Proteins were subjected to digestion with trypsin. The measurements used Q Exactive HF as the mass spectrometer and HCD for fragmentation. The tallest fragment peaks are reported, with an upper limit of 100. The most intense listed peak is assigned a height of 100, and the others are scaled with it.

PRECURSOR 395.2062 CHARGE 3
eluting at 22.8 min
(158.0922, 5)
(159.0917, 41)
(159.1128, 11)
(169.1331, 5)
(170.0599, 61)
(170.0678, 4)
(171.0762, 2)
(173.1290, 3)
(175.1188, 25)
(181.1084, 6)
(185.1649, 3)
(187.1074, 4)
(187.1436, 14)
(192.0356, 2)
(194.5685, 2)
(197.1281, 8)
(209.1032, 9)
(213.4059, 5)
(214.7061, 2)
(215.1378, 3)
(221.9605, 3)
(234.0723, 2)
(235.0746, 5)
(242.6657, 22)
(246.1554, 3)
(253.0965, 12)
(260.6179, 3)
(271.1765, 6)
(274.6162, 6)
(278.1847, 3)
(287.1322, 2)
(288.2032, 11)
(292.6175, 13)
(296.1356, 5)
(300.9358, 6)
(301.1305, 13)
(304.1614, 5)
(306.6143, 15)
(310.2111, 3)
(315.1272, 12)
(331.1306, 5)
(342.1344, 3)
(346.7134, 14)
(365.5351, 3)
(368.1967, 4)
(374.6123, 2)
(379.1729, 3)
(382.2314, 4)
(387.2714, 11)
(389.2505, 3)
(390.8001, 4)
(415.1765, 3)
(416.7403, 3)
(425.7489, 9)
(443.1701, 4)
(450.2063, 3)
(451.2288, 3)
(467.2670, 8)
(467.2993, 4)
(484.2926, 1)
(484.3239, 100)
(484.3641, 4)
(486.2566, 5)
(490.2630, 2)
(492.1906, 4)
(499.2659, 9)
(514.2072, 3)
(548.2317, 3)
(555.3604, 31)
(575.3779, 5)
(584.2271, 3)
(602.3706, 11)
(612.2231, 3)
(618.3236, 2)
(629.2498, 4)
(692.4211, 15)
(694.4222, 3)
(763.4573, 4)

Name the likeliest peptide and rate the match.
WM(ox)SAHAPVLR (very high, 99%)

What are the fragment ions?
175.1188 y1, 288.2032 y2, 387.2714 y3, 484.3239 y4, 242.6657 y4++, 555.3604 y5, 278.1847 y5++, 692.4211 y6, 346.7134 y6++, 763.4573 y7, 382.2314 y7++, 425.7489 y8++, 499.2659 y9++, 492.1906 b4, 629.2498 b5, 315.1272 b5++, 158.0922 y1-NH3, 271.1765 y2-NH3, 467.2993 y4-NH3, 416.7403 y8-H2O++, 467.2670 y9-CH4SO++, 490.2630 y9-H2O++, 169.1331 internal PV-CO, 181.1084 internal AH-CO, 197.1281 internal PV, 209.1032 internal AH, 235.0746 internal M(ox)S, 296.1356 internal SAH, 310.2111 internal PVL, 443.1701 internal M(ox)SAH, 159.0917 W immonium

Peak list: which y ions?
y1, y2, y3, y4, y5, y6, y7, y8 and y9.

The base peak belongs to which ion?
The peak at m/z 484.3239 is y4: the last 4 residues (PVLR), charge 1+.

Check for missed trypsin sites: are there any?
No missed sites.